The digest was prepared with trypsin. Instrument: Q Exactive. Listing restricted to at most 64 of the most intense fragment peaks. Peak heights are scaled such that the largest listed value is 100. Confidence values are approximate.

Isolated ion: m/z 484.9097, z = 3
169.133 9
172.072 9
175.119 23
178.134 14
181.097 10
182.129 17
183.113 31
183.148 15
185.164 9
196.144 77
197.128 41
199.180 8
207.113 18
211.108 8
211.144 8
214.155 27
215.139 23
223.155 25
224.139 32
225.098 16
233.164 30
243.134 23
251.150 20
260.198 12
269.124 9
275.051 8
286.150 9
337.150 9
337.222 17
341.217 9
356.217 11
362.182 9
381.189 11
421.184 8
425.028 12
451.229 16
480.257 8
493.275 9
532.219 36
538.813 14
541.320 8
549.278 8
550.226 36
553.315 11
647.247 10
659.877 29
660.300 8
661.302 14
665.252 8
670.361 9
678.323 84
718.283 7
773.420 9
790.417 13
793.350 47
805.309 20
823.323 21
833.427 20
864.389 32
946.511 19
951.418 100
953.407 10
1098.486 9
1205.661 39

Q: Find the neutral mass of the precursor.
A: 1451.707 Da, where the mass equals 3 times (m/z − 1.00728).

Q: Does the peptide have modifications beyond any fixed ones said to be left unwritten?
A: No reportable modification.

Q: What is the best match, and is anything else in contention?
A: QILFSADERMDK 99%

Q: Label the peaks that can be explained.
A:
a2	214.155
b2-H2O	224.139
b3-H2O	337.222
DERM internal	532.219
y4	549.278
y5-NH3	661.302
y5	678.323
y6	793.350
y7	864.389
y8	951.418
y9	1098.486

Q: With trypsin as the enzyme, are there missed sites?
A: 1, located after R9.